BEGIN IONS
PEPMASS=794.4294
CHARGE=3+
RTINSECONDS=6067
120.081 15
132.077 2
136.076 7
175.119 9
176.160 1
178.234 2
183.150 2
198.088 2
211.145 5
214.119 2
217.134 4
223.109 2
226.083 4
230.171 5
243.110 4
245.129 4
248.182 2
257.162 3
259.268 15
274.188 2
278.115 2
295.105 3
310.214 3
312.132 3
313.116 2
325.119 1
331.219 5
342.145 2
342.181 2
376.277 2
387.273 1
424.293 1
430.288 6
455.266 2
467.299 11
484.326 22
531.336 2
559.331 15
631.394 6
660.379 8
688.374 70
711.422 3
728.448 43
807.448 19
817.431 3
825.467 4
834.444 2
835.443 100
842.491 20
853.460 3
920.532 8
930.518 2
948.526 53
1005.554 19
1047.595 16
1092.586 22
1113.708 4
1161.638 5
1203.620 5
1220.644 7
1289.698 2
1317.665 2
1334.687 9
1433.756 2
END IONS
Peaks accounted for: y1 +R (175.119), y2 +V (274.188), y3 +L (387.273), y4 +P (484.326), y5 +F (631.394), y6 +P (728.448), y7 +N (842.491), y8 +Y (1005.554), y9 +S (1092.586), y10 +Q (1220.644), y11 +N (1334.687), y12 +V (1433.756), b1 +(tmt)-T (331.219), b2 +V (430.288), b3 +E (559.331), b4 +E (688.374), b5 +F (835.443), b6 +I (948.526), b7 +V (1047.595), b8 +N (1161.638), b9 +Q (1289.698), y2-NH3 (257.162), y4-NH3 (467.299), y6-NH3 (711.422), y7-NH3 (825.467), y10-NH3 (1203.620), y11-NH3 (1317.665), b5-H2O (817.431), b6-H2O (930.518), a3 (531.336), a4 (660.379), a5 (807.448), a6 (920.532), internal PL-CO (183.150), internal PL (211.145), internal VN (214.119), internal PF-CO (217.134), internal NQ (243.110), internal PF (245.129), internal YN (278.115), internal PLV (310.214), internal PFP (342.181), internal PFPL (455.266), Imm-F (120.081), Imm-Y (136.076), tag ion (230.171)
Shortlist:
  (tmt)-TVEEFIVNQSYNPFPLVR: confident, 99%
Modifications: a TMT 6/10/11-plex tag on the N-terminus; Chemical formula: C108[13C]4H170N25[15N]O31; Theoretical neutral mass: 2380.2630 Da; Mass error: +1.4 ppm; Share of listed intensity explained: 92%; Backbone bonds with an ion: 17 of 17; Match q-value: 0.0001; Species: Bacillus subtilis; Precursor neutral mass: 2380.266 Da; Order not shown by the fragments: none

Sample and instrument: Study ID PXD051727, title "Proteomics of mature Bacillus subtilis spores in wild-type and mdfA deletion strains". Organism: Bacillus subtilis PY79. Sample details: strain: PY79; material: mature spores; extract: high pH reversed-phase peptide fraction; fraction: 6. Digestion enzyme: trypsin. The spectra were recorded on Orbitrap Fusion.